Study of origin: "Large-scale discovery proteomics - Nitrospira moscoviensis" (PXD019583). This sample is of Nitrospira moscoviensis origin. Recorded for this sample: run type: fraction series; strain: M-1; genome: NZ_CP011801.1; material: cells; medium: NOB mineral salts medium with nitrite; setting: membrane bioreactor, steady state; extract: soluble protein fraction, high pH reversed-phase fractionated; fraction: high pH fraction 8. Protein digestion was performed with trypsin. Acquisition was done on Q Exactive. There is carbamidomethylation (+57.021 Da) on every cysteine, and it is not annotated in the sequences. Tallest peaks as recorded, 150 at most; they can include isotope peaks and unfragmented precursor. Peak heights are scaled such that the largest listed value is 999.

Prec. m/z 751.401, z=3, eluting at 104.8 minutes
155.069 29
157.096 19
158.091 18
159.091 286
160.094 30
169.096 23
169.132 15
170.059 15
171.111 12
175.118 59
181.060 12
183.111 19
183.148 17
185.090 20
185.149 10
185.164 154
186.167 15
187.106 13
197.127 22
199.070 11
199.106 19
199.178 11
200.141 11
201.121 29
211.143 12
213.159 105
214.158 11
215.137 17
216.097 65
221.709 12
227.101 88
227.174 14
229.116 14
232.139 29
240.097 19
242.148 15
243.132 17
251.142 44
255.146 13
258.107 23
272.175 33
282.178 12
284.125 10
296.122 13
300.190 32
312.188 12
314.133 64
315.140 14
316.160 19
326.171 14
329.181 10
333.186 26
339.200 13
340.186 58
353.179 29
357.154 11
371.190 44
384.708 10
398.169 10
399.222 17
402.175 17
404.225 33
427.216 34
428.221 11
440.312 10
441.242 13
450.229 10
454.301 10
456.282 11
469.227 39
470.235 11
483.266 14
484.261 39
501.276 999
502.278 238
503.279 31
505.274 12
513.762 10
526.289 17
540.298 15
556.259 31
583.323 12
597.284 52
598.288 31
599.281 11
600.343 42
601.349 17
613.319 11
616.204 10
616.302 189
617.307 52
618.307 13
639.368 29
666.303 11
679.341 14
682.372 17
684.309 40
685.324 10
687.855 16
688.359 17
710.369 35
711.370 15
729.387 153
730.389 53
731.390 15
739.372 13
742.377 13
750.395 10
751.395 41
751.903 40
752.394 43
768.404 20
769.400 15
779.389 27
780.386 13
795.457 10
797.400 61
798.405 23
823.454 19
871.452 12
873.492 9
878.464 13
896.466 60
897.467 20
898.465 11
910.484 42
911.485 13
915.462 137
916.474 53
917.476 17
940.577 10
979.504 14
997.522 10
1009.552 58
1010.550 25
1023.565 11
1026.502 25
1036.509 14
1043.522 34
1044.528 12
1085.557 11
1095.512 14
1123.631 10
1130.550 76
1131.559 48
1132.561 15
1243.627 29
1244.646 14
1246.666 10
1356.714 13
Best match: LVSPEIEQLLSQWIDPATGR - 99%
Modified residues: none | Monoisotopic mass: 2251.1848 Da | Bonds covered: 17 of 19 | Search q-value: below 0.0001 | Order not fixed by the main ion series: L1-V2, P4-E5
Fragment annotation: int SP-CO (157.096) | y_1-NH3 (158.091) | imm W (159.091) | imm W isotope (160.094) | int PA (169.096) | y_1 (175.118) | int LS-H2O (183.111) | int SP (185.090) | a_2 (185.164) | a_2 isotope (186.167) | int VS (187.106) | int PE-CO (199.106) | int LL-CO (199.178) | int LS (201.121) | b_2 (213.159) | int EI-CO (215.137) | int SQ (216.097) | int PE (227.101) | int LL (227.174) | int ID (229.116) | y_2 (232.139) | int EQ-H2O (240.097) | int QL (242.148) | int EI (243.132) | y_5^2+ (251.142) | int EQ (258.107) | b_3-H2O (282.178) | int DPA (284.125) | int SPE-H2O (296.122) | b_3 (300.190) | int SPE (314.133) | y_3-NH3 (316.160) | int IDP (326.171) | int LSQ (329.181) | y_3 (333.186) | int PEI (340.186) | int IEQ-H2O (353.179) | int IEQ (371.190) | int SQW (402.175) | y_4 (404.225) | int SPEI (427.216) | int SPEI isotope (428.221) | int PEIE (469.227) | int PEIE isotope (470.235) | y_5-H2O (483.266) | y_5 (501.276) | y_5 isotope (502.278) | y_5 2nd isotope (503.279) | b_5 (526.289) | int PEIEQ (597.284) | int PEIEQ isotope (598.288) | y_6-NH3 (599.281) | y_11-H2O^2+ (613.319) | y_6 (616.302) | y_6 isotope (617.307) | y_6 2nd isotope (618.307) | b_6 (639.368) | int PEIEQL (710.369) | int PEIEQL isotope (711.370) | y_7 (729.387) | y_7 isotope (730.389) | y_7 2nd isotope (731.390) | prec^3+ (751.395) | b_7 (768.404) | b_8-H2O (878.464) | b_8 (896.466) | b_8 isotope (897.467) | b_8 2nd isotope (898.465) | y_8 (915.462) | b_9 (1009.552) | b_9 isotope (1010.550) | y_9-NH3 (1026.502) | y_9 (1043.522) | y_9 isotope (1044.528) | y_10 (1130.550) | y_10 isotope (1131.559) | y_10 2nd isotope (1132.561) | y_11 (1243.627) | y_12 (1356.714)